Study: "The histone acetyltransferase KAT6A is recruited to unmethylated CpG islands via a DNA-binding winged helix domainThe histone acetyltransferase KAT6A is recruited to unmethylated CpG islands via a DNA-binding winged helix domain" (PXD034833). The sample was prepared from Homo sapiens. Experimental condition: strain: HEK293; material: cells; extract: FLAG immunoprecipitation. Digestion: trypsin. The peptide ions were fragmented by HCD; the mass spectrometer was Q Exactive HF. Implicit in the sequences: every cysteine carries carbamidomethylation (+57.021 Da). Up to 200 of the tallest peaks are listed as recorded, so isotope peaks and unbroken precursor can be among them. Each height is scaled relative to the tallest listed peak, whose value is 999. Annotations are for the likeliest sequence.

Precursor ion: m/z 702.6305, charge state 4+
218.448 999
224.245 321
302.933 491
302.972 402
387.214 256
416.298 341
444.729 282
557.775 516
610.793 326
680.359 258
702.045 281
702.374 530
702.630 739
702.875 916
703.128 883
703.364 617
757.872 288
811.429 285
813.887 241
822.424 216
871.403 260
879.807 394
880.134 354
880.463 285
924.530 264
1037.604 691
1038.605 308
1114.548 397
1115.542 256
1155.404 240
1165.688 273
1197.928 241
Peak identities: y3 at 416.298, y6++ at 387.214, y7++ at 444.729, y9 at 1114.548, y9++ at 557.775, y13++ at 757.872, y22+++ at 879.807, b7 at 811.429, b8 at 924.530, b9 at 1037.604, b10 at 1165.688, b6-NH3 at 680.359, p++++ at 702.630, p++++ iso1 at 702.875, p++++ iso2 at 703.128, y22+++ iso1 at 880.134, y22+++ iso2 at 880.463, b9 iso1 at 1038.605, y9 iso1 at 1115.542
Proposed sequence: AVEQIRNILKQGIETPEDQNDLRK [90%]
PTMs: none
Theoretical neutral mass: 2806.4937 Da
Mass error: -0.3 ppm
Explained intensity: 61%
Protein: Splicing factor 1 (SF1, Q15637)
Species: Homo sapiens